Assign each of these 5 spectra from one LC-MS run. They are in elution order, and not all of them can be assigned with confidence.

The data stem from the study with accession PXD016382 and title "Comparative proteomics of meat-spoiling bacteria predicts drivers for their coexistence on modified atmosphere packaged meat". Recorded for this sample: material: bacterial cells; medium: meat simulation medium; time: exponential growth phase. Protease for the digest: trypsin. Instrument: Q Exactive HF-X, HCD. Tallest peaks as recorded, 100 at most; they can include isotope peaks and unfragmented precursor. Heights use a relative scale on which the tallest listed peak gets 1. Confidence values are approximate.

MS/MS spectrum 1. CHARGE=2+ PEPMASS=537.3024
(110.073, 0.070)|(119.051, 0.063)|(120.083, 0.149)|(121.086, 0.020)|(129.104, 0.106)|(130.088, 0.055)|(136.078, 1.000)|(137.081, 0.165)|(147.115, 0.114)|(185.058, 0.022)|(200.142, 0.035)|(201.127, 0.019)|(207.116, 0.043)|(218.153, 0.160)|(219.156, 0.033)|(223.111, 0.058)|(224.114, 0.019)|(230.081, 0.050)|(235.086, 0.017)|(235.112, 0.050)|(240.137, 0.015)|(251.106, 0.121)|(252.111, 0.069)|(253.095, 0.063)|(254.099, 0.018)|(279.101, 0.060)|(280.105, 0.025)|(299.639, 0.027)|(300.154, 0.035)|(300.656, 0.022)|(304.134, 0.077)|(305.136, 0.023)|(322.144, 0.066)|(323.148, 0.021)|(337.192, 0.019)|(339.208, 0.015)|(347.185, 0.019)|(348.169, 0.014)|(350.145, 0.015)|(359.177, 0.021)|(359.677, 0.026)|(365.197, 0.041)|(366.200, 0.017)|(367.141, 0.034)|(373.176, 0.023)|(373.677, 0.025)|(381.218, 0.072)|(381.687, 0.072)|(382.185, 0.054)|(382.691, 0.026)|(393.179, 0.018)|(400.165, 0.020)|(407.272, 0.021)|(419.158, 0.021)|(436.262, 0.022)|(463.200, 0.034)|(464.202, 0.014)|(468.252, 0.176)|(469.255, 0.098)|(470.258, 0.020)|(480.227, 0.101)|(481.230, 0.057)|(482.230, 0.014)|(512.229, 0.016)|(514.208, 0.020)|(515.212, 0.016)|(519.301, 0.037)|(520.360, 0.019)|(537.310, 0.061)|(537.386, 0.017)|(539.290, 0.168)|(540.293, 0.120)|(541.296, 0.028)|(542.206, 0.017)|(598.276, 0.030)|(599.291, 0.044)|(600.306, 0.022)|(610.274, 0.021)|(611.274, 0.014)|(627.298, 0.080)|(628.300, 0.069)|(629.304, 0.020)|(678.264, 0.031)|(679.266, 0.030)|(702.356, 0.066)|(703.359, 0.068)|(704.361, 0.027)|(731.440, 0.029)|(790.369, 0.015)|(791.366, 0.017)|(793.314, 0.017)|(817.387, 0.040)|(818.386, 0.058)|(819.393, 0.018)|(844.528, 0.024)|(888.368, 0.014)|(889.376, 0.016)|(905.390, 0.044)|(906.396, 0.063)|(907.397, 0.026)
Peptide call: DNLN(deam)DILKK (70%)
Neutral mass: 1072.590 Da
Peak identities: y1 (147.115); y1-H2O (129.104); y1-NH3 (130.088); b2 (230.081); y6 (731.440); y7 (844.528)

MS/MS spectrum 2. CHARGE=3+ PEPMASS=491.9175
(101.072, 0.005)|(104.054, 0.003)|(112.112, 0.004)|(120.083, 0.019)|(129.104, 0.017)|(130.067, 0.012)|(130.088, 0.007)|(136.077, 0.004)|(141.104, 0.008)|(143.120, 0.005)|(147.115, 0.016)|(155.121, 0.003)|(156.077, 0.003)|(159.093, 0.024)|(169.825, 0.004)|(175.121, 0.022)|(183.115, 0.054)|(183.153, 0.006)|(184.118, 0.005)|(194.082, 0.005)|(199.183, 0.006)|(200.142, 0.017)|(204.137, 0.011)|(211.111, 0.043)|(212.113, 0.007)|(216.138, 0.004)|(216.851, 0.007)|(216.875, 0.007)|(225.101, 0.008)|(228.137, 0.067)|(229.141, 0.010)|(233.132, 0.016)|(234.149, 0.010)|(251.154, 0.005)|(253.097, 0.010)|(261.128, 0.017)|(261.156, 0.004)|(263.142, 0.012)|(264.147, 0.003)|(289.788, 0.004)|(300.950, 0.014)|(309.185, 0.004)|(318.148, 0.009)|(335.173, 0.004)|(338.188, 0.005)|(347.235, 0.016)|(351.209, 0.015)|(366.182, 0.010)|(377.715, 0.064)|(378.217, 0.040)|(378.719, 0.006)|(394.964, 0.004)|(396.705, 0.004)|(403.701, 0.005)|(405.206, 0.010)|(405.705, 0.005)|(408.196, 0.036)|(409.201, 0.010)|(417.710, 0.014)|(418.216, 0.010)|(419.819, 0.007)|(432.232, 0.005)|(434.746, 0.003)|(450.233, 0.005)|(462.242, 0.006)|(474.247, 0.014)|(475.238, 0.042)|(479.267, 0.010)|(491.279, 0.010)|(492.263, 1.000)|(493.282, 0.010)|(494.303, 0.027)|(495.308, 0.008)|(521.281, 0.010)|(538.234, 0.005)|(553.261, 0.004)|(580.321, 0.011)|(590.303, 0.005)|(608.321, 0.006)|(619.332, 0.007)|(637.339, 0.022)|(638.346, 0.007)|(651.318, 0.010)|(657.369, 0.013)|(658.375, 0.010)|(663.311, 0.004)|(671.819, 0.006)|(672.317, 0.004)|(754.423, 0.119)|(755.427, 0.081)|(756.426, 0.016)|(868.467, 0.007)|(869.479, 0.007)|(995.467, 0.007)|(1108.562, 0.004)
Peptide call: IN(deam)HLGDWGTQFGK (85%)
Modifications: deamidation on N2; Bond coverage: 9 of 12; Neutral mass: 1472.731 Da
Peak identities: b2-H2O (211.111); imm W (159.093); y6 (637.339); imm F (120.083); y1-H2O (129.104); y1 (147.115); y3 (351.209); y2 (204.137); y5 (580.321); b4 (479.267); b6 (651.318); b3 (366.182); y6 isotope (638.346); y6-H2O (619.332); b9 (995.467); b2-H2O isotope (212.113); y1-NH3 (130.088); b4-NH3 (462.242); y12-H2O²⁺ (671.819); a3 (338.188); y7-NH3²⁺ (403.701); imm Q (101.072); y10 (1108.562); b10-H2O²⁺ (553.261); y12-H2O²⁺ isotope (672.317)

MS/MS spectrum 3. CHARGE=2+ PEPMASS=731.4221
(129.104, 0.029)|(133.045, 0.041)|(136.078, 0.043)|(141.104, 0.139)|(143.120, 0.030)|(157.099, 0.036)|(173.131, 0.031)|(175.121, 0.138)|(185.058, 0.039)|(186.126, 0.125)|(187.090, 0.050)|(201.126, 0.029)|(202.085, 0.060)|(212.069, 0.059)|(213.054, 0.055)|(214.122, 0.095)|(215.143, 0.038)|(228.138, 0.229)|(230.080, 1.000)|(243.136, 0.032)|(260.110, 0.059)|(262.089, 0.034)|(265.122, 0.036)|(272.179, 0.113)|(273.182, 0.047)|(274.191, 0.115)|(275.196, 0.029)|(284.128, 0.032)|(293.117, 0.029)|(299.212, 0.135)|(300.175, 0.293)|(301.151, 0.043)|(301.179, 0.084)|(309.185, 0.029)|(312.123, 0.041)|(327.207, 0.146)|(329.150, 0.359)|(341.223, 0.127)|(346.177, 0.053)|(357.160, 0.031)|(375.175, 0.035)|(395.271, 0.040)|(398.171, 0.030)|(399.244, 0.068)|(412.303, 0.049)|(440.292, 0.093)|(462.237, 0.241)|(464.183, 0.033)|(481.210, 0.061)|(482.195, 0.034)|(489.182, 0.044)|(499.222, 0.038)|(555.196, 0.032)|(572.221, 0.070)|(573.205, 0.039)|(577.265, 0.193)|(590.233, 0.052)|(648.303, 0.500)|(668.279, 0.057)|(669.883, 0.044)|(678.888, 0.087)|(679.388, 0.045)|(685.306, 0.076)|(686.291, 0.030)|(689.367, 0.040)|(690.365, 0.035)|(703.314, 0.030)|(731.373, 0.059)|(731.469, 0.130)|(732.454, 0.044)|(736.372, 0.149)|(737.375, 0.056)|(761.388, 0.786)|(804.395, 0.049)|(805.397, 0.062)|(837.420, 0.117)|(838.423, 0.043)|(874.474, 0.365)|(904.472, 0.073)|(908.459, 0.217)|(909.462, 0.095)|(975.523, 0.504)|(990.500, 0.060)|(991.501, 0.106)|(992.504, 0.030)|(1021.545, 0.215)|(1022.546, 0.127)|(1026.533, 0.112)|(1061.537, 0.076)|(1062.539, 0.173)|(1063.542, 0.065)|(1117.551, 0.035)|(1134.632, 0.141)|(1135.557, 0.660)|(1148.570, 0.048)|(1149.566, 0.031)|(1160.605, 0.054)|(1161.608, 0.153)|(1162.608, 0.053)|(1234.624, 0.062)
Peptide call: VGAVIIATPATEYR with an M+1 precursor (90%)
Modifications: none; Bond coverage: 8 of 13; Neutral mass: 1460.830 Da (M+1 peak)
Peak identities: b3 (228.138); y8 (908.459); y9 (1021.545); y6 (736.372); b4 (327.207); y10 (1134.632); y1 (175.121); a4 (299.212); y9 isotope (1022.546); y7 (837.420); y8 isotope (909.462); b5 (440.292); y6 isotope (737.375); y7 isotope (838.423); imm Y (136.078); b2 (157.099); a2 (129.104)

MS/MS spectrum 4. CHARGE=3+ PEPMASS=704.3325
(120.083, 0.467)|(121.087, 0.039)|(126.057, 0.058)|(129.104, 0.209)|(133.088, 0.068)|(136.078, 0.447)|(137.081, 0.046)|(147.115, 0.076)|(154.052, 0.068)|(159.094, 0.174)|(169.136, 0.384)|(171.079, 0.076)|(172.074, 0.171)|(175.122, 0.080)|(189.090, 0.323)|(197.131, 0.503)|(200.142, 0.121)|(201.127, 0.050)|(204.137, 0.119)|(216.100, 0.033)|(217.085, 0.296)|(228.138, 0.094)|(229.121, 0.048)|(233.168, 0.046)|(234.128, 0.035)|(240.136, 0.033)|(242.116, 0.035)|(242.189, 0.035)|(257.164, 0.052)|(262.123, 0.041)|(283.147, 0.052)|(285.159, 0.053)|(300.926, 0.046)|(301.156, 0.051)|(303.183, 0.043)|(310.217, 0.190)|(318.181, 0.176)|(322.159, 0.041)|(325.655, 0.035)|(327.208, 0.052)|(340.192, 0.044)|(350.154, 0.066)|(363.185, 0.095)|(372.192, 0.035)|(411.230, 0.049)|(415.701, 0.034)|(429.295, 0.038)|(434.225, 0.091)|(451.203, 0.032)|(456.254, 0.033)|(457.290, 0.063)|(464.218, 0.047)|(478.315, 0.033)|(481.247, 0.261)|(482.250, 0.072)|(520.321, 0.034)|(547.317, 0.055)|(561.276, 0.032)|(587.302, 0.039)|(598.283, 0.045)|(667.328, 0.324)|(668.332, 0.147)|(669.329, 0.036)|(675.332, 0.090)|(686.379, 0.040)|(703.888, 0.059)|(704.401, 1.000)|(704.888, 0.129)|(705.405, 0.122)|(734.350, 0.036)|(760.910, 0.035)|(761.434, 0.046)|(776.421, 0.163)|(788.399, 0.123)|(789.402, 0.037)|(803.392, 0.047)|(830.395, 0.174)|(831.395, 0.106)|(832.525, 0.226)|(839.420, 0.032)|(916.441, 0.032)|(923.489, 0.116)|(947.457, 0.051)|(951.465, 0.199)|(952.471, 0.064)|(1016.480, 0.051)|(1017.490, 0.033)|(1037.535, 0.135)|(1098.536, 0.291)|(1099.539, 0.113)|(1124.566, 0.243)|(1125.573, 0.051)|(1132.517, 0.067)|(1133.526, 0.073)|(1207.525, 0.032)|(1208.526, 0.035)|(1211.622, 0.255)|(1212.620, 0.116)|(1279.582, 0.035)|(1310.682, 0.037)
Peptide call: SETDLKEVDDFYWYNGK with an M+2 precursor (99%)
Modifications: none; Bond coverage: 10 of 16; Neutral mass: 2109.976 Da (M+2 peak)
Peak identities: imm F (120.083); imm Y (136.078); y5 (667.328); a2 (189.090); b2 (217.085); y4 (481.247); y1-H2O (129.104); y3 (318.181); imm W (159.094); y6 (830.395); y5 isotope (668.332); y2 (204.137); y6 isotope (831.395); y1 (147.115); b10 isotope (1133.526); y4 isotope (482.250); b10 (1132.517); y3-NH3 (301.156); b7 (803.392); y4-NH3 (464.218); imm Y isotope (137.081); imm F isotope (121.087); y5-NH3²⁺ (325.655); y9 isotope (1208.526); b11 (1279.582); y6²⁺ (415.701); y9 (1207.525)

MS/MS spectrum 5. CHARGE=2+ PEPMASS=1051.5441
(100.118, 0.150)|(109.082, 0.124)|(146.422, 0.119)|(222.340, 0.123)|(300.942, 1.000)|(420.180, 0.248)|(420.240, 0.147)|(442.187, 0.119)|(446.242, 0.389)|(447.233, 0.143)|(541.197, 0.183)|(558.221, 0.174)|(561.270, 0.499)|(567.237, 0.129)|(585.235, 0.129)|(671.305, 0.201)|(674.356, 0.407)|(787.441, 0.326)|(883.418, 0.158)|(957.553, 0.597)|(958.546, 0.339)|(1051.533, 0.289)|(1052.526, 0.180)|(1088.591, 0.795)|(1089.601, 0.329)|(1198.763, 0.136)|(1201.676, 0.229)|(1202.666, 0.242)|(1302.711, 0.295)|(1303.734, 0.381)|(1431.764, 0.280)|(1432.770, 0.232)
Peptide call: ADQENLETIMGLIIN(deam)GGNAK (98%)
Modifications: deamidation on N15; Bond coverage: 10 of 19; Neutral mass: 2101.074 Da
Peak identities: y11 (1088.591); y10 (957.553); y6 (561.270); y7 (674.356); y5 (446.242); y11 isotope (1089.601); y8 (787.441); y13 (1302.711); p²⁺ (1051.533); y14 (1431.764); y14 isotope (1432.770); y12 (1201.676); b6 (671.305); b5-NH3 (541.197); b5 (558.221)